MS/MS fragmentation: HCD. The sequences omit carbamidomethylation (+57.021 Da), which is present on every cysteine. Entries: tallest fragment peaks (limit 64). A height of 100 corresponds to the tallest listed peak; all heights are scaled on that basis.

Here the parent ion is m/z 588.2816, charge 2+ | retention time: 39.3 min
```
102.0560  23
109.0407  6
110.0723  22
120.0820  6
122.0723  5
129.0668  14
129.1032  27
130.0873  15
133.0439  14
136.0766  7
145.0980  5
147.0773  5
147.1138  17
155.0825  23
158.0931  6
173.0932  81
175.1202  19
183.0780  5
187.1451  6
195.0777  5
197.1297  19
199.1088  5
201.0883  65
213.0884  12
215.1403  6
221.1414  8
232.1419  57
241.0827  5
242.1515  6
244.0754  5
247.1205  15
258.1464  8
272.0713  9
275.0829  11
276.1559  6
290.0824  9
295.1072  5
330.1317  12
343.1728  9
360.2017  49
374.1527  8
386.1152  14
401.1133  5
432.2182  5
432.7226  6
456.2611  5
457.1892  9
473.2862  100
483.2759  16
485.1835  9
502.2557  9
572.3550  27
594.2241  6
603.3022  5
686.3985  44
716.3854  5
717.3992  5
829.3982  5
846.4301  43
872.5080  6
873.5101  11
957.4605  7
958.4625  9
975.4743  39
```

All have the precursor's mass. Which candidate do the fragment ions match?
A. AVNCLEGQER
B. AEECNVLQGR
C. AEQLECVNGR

It is B, AEECNVLQGR. The number of matched b and y ions is 2 for A, 10 for B and 4 for C.

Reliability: near certain, 99%
Identified fragments:
E immonium	102.0560
C(cam) immonium	133.0439
y1-NH3	158.0931
a2	173.0932
y1	175.1202
b2-H2O	183.0780
b2	201.0883
y2	232.1419
internal-LQ	242.1515
internal-EC-H2O	272.0713
internal-CN	275.0829
internal-EC	290.0824
b3	330.1317
y3-NH3	343.1728
y3	360.2017
internal-CNV	374.1527
y4-NH3	456.2611
y4	473.2862
y5	572.3550
y6	686.3985
y7-NH3	829.3982
y7	846.4301
y8-H2O	957.4605
y8	975.4743